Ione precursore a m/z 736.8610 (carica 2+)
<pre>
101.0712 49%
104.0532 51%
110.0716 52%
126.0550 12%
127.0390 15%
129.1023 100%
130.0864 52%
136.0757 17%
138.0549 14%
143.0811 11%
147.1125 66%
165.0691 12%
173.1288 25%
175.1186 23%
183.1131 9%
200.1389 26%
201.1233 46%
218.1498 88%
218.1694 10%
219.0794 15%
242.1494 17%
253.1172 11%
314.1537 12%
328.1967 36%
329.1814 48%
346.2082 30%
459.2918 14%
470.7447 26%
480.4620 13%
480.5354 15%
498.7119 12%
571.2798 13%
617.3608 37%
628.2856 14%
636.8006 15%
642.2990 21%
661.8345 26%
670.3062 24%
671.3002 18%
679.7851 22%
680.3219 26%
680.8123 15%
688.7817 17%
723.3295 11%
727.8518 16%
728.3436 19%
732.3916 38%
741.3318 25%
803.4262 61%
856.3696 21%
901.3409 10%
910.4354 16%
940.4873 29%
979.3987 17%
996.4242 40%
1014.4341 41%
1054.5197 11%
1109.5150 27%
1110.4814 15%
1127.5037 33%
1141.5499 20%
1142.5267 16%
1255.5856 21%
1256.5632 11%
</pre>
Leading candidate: LSMSNHADGTIQAK
Reliability: 99%
PTMs: none
Precursor mass error: -1.0 ppm
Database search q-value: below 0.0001
Precursor neutral mass: 1471.707 Da
Order not fixed by the main ion series: G9-T10
Peak assignments:
  101.07 immonium Q
  104.05 immonium M
  110.07 immonium H
  129.10 y1-H2O
  130.09 y1-NH3
  147.11 y1
  173.13 a2
  183.11 b2-H2O
  200.14 y2-H2O
  201.12 b2
  218.15 y2
  219.08 int SM
  242.15 int IQ
  314.15 b3-H2O
  328.20 y3-H2O
  329.18 y3-NH3
  346.21 y3
  459.29 y4
  470.74 y9 2+
  498.71 b10-H2O 2+
  571.28 y11 2+
  617.36 y6
  628.29 b12 2+
  636.80 y12 2+
  642.30 a6
  670.31 b6
  680.32 y13 2+
  723.33 b7-H2O
  727.85 p-H2O 2+
  728.34 p-NH3 2+
  732.39 y7
  741.33 b7
  803.43 y8
  856.37 b8
  940.49 y9
  996.42 b10-H2O
  1014.43 b10
  1054.52 y10
  1109.52 b11-H2O
  1110.48 b11-NH3
  1127.50 b11
  1141.55 y11
  1255.59 b12

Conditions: Source species: Drosophila melanogaster. For digestion, trypsin was used. Run on Q Exactive, fragmented with HCD.